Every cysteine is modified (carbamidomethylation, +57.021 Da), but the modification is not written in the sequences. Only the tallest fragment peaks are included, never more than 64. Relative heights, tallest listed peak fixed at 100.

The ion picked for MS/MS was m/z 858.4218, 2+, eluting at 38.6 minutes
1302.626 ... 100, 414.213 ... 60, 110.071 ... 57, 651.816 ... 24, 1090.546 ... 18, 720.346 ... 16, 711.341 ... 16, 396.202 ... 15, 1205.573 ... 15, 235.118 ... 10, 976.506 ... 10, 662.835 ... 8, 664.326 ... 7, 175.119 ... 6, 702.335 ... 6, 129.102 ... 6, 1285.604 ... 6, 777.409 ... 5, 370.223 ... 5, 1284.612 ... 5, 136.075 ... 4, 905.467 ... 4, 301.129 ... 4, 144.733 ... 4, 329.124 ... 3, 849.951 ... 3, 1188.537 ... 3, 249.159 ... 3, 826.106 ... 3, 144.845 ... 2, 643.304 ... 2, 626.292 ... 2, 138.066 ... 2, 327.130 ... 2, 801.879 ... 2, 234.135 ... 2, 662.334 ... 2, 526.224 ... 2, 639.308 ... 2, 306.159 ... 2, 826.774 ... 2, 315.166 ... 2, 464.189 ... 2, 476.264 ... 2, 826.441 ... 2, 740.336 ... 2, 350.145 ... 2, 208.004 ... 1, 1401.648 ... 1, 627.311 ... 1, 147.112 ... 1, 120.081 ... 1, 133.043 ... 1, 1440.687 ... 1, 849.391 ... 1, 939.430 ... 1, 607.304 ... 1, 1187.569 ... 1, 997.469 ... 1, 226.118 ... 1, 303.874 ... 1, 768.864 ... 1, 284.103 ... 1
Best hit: LYHPN[Deamidated]NAQLGMAVMR
Probability: 0.99
Close rivals: nothing close
Elemental formula: C74H118N22O21S2
Mass error: +0.4 ppm
Intensity explained: 81%
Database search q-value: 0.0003
Precursor neutral mass: 1714.829 Da
Order taken from the database: A12-V13
What each peak is:
175.119	y1+
306.159	y2+
476.264	y4+
607.304	y5+
664.326	y6+
777.409	y7+
905.467	y8+
976.506	y9+
1090.546	y10+
1205.573	y11+
1302.626	y12+
651.816	y12++
720.346	y13++
801.879	y14++
414.213	b3+
626.292	b5+
740.336	b6+
939.430	b8+
1188.537	y11-NH3+
1285.604	y12-NH3+
643.304	y12-NH3++
396.202	b3-H2O+
249.159	a2+
235.118	int HP
301.129	int YH
327.130	int PN[Deamidated]N
350.145	int HPN[Deamidated]
464.189	int HPN[Deamidated]N
526.224	int PN[Deamidated]NAQ
639.308	int PN[Deamidated]NAQL
110.071	Imm-H
136.075	Imm-Y

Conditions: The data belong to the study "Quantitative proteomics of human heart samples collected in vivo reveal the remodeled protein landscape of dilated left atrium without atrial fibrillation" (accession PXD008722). This sample is of Homo sapiens origin. Sample conditions: material: right atrium biopsy; clinical group: mitral valve regurgitation; fraction: 2. Proteins were digested with trypsin. Peptides were fragmented with HCD and the spectra were recorded on Q Exactive.